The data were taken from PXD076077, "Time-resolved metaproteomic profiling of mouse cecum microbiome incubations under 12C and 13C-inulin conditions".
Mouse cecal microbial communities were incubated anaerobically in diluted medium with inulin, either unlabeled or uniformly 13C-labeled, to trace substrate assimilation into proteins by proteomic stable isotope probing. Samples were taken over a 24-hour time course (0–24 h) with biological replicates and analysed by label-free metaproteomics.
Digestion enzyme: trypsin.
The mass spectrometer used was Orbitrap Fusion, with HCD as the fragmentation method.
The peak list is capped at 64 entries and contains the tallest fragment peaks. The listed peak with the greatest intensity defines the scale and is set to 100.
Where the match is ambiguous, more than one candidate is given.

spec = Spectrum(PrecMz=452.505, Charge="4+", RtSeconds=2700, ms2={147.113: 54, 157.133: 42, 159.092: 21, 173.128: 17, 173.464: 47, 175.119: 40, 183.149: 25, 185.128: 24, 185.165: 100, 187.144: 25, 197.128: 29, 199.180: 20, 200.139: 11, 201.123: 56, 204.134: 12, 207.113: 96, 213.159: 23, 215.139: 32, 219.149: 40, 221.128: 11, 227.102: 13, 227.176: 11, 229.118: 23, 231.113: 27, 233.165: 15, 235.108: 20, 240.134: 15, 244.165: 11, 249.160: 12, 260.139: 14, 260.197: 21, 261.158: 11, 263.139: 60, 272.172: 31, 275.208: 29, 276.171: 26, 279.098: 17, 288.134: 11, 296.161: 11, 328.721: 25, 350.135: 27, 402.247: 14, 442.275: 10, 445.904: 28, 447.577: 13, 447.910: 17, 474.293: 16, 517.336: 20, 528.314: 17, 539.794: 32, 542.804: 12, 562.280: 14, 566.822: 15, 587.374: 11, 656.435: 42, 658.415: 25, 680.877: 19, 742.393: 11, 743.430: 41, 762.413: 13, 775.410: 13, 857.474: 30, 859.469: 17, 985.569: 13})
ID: VIAYDIFKNPELEKK (99%)
Modifications: none
Elemental formula: C85H135N19O24
Calculated mass: 1805.9927 Da
Matched intensity: 24%
Bonds covered: 10 of 14
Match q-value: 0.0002
Precursor neutral mass: 1805.991 Da
Order taken from the database: V1-I2, D5-I6, P10-E11, L12-E13
What each peak is:
- 147.113: y1
- 275.208: y2
- 517.336: y4
- 743.430: y6
- 857.474: y7
- 985.569: y8
- 566.822: y9++
- 680.877: y11++
- 762.413: y12++
- 213.159: b2
- 185.165: a2
- 350.135: AYD internal